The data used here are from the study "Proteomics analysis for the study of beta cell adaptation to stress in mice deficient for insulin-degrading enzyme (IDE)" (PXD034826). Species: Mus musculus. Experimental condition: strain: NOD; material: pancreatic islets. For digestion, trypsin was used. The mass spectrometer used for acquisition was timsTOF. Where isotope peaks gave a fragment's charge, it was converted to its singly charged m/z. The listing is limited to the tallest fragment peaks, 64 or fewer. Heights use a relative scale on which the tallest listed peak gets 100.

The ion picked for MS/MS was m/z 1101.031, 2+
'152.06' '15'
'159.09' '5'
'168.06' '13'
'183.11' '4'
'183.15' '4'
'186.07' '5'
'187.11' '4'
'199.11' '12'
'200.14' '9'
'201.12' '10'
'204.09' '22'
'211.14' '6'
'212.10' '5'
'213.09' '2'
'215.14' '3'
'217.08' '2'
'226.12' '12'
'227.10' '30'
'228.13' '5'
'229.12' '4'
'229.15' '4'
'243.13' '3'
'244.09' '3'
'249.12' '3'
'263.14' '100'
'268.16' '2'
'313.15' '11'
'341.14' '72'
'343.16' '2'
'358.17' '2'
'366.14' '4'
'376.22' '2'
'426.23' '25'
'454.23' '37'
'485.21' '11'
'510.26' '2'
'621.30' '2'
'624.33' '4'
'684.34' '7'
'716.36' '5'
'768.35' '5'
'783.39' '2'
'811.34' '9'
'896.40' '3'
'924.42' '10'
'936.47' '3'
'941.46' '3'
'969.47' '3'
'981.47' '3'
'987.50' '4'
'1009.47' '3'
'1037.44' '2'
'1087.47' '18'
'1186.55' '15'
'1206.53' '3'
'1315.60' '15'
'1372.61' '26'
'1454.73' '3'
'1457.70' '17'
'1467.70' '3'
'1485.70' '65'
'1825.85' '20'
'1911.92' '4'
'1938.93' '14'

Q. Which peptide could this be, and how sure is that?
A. FEAHPNDLYVEGLPENIPF [firm, 99%]

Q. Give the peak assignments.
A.
  263.14 y2
  376.22 y3
  716.36 y6
  485.21 b4
  811.34 b7
  924.42 b8
  1087.47 b9
  1186.55 b10
  1315.60 b11
  1372.61 b12
  1485.70 b13
  1825.85 b16
  1938.93 b17
  1467.70 b13-H2O
  1009.47 b18-H2O++
  249.12 a2
  1457.70 a13
  183.15 int. LP-CO
  199.11 int. PE-CO
  200.14 int. NI-CO
  201.12 int. DL-CO
  211.14 int. LP
  212.10 int. PN
  227.10 int. PE
  228.13 int. NI
  229.12 int. DL
  268.16 int. GLP
  341.14 int. PEN
  343.16 int. NDL
  454.23 int. LPEN

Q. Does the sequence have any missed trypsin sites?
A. The peptide contains none.